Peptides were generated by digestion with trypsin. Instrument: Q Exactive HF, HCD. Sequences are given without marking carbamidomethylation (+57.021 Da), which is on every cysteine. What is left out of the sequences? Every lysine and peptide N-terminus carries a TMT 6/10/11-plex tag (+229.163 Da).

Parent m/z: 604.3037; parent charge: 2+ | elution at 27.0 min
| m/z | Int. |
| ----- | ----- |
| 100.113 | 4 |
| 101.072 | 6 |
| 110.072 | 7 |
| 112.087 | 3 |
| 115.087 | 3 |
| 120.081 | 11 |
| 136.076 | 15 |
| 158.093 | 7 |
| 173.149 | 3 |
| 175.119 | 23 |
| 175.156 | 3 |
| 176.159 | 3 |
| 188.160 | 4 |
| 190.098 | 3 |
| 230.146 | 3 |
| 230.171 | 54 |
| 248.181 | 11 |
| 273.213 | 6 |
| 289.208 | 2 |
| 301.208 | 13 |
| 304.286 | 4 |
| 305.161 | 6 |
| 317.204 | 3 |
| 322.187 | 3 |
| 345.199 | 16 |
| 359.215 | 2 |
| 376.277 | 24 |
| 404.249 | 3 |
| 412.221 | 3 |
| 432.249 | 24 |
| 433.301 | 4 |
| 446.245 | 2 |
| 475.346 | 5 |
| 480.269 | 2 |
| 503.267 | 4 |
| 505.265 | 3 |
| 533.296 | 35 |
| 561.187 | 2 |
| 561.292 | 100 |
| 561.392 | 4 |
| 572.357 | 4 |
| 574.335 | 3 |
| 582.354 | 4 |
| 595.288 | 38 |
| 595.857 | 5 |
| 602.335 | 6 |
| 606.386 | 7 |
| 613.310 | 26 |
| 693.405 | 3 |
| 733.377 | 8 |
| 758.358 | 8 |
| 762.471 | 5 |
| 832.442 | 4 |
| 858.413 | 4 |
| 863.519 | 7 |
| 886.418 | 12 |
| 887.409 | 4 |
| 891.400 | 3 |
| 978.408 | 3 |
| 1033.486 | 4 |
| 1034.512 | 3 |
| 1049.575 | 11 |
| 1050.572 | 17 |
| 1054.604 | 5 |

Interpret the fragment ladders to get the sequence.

The precursor ion (m/z 604.3037, charge 2+) has a neutral mass of 1206.593 Da.

Reading from the C-terminal end, the y series starts at water plus a proton (19.018):
y1 175.119: +156.101 = R
y2 322.187: +147.068 = F
y4 613.310: +291.123 = a mass that would fit Q + Y
y6 891.400: +278.090 = a mass that would fit D + Y, or F + M, or M + M(+15.99)
Beyond the last y ion, up to the whole peptide (MH+): 316.20 = S with the terminal +229.16

b ladder as read from the N-terminus, with a proton (1.007) as the base:
b1 317.204: +316.197 = S with the terminal +229.16
b2 480.269: +163.065 = Y
b3 595.288: +115.019 = D
b4 758.358: +163.070 = Y
b5 886.418: +128.060 = Q
b6 1033.486: +147.068 = F
From the final b ion to the whole peptide (MH+ minus water): 156.10 = R

matched_peptide = SYDYQFR; calculated_mass = 1206.587 Da.

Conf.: 99%
Identified fragments: 101.072 immonium Q, 112.087 immonium R-NH3, 120.081 immonium F, 136.076 immonium Y, 158.093 y1-NH3, 175.119 y1, 230.171 intact tag, 289.208 a1, 305.161 y2-NH3, 317.204 b1, 322.187 y2, 480.269 b2, 595.288 b3, 613.310 y4, 758.358 b4, 886.418 b5, 891.400 y6, 1033.486 b6